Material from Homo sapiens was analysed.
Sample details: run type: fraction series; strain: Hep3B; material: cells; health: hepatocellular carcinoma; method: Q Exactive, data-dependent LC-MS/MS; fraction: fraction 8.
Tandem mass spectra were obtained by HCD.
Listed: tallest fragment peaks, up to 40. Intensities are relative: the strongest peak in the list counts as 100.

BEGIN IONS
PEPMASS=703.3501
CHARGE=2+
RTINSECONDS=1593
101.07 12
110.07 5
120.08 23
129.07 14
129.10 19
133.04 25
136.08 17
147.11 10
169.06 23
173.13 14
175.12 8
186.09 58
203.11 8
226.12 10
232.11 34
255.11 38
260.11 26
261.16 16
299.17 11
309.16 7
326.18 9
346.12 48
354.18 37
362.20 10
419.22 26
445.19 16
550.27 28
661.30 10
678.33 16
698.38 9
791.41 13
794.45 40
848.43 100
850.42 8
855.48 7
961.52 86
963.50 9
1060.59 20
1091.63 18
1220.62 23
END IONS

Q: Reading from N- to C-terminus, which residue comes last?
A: That is lysine (K).

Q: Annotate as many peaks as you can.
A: 147.11 -> y1 +K | 261.16 -> y2 +N | 362.20 -> y3 +T | 419.22 -> y4 +G | 550.27 -> y5 +M | 678.33 -> y6 +Q | 791.41 -> y7 +L | 848.43 -> y8 +G | 961.52 -> y9 +I | 1060.59 -> y10 +V | 1220.62 -> y11 +C[+57.0215] | 186.09 -> b2 +GQ | 346.12 -> b3 +C[+57.0215] | 445.19 -> b4 +V | 129.10 -> y1-18 | 661.30 -> y6-17 | 169.06 -> b2-17 | 232.11 -> int(C[+57.0215]V-28) | 260.11 -> int(C[+57.0215]V) | 299.17 -> int(GLQ) | 101.07 -> imm. Q | 133.04 -> imm. C(cam)

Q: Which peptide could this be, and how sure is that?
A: GQC[+57.0215]VIGLQMGTNK
Probability correct: 99%

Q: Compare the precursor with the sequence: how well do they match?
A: The theoretical value, m/z 703.3500, yields a relative error of +0.2 ppm.

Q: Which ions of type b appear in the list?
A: b2, b3 and b4.